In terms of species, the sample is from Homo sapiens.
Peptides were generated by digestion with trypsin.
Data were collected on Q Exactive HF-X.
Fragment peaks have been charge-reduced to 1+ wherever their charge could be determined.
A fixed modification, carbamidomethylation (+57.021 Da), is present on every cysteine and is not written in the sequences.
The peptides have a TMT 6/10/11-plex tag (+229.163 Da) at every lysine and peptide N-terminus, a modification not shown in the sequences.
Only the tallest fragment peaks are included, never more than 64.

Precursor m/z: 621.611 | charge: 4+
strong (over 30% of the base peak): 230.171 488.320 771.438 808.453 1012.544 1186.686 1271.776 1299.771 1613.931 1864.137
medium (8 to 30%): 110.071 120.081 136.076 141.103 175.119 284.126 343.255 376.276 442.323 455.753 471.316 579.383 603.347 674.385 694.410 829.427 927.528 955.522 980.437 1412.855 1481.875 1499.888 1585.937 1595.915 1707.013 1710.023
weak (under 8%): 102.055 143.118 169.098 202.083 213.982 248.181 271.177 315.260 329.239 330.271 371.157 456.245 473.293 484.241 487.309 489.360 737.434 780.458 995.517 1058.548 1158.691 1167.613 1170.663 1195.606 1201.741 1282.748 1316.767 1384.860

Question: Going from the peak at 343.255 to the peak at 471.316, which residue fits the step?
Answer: The two peaks differ by 128.061; this matches glutamine (Q), residue mass 128.059.

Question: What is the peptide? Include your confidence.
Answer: {"LQNEDKIISNVPADSLIR": "99%"}

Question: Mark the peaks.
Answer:
1186.686: b6
771.438: y7
1299.771: b7
230.171: cleaved tag
1613.931: b10
488.320: y4
1271.776: a7
674.385: y6
1412.855: b8
175.119: y1
603.347: y5
343.255: b1
829.427: b5
1499.888: b9
471.316: b2
1481.875: b9-H2O
1585.937: a10
284.126: int(PAD)
1595.915: b10-H2O
141.103: int(PA-CO)
169.098: int(PA)
1384.860: a8
271.177: y2-NH3
102.055: imm. E
371.157: int(PADS)
315.260: a1
1282.748: b7-NH3
1158.691: a6
202.083: int(SN)
484.241: int(PADSL)
473.293: int(DK)